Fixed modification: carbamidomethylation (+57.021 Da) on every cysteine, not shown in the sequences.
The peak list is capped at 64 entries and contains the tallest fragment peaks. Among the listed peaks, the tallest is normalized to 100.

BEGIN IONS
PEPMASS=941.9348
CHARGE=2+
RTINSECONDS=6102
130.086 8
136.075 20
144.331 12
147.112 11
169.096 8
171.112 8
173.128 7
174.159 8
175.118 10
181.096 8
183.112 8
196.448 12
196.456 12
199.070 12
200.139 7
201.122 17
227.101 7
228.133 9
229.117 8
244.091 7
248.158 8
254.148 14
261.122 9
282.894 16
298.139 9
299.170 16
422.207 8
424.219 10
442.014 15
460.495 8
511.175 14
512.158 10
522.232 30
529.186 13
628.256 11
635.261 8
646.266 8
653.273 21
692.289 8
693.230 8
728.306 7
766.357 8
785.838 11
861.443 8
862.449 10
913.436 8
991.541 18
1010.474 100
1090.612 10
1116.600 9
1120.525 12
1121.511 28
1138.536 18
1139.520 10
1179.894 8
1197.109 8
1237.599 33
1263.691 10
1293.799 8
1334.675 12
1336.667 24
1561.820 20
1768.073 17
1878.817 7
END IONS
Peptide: ENSSEVVQPFLMGCGTK
Posterior probability: 0.99
Theoretical neutral mass: 1881.8601 Da | Mass error: -2.7 ppm | Matched intensity: 47% | Protein: Protein MON2 homolog (MON2, A0A671Z071) | Measured neutral mass: 1881.855 Da | Residues the ladder does not order: E1-N2, S3-E5, P9-F10, G13-G15
Peak identities: y1-NH3 130.086 | y1 147.112 | int VQ-CO 200.139 | int EV-CO 201.122 | int VQ 228.133 | int EV 229.117 | b2 244.091 | y2 248.158 | y5 522.232 | b5-H2O 529.186 | b6-H2O 628.256 | y6-H2O 635.261 | b6 646.266 | y6 653.273 | b7-NH3 728.306 | y7 766.357 | y9 1010.474 | y10-H2O 1120.525 | y10-NH3 1121.511 | y10 1138.536 | y11 1237.599 | y12 1336.667

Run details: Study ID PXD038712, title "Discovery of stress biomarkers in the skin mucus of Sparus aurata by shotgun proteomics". Species of origin: Sparus aurata. Sample conditions: material: skin mucus; treatment: repeated net-handling. Peptides were produced with trypsin as the protease. Spectra from Q Exactive.